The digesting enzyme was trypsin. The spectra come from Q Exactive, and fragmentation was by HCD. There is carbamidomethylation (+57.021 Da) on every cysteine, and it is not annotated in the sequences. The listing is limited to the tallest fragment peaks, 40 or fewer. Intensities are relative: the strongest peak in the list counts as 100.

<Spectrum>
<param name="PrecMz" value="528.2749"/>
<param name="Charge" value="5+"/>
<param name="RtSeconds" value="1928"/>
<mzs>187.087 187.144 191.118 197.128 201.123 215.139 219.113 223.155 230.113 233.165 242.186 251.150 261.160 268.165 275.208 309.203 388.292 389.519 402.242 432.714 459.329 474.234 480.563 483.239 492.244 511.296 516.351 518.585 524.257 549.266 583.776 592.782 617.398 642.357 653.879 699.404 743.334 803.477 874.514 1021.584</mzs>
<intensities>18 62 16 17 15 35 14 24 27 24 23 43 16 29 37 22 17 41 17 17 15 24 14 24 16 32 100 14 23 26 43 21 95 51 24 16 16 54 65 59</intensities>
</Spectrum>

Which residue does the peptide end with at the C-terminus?
Lysine, i.e. K.

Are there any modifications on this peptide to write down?
Yes. The peptide carries the following: oxidation on M12.

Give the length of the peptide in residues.
24 residues in total.

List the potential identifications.
HLKGEETSTNSM[+15.9949]ATIFAWTGALKK (confident)

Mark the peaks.
516.351 → y_5+
617.398 → y_6+
874.514 → y_8+
187.144 → internal TI-CO
1021.584 → y_9+
803.477 → y_7+
583.776 → b_11-H2O++
251.150 → b_2+
275.208 → y_2+
215.139 → internal TI
511.296 → y_9++
230.113 → internal TGA
549.266 → b_10++
233.165 → internal IF-CO
483.239 → b_9-H2O++
223.155 → a_2+
653.879 → y_12++
242.186 → internal LK
309.203 → y_6++
592.782 → b_11++
388.292 → y_3+
197.128 → internal TI-H2O
402.242 → y_7++
432.714 → b_8-H2O++
492.244 → b_9++
261.160 → internal IF
191.118 → internal FA-CO
743.334 → b_14-H2O++
459.329 → y_4+
219.113 → internal FA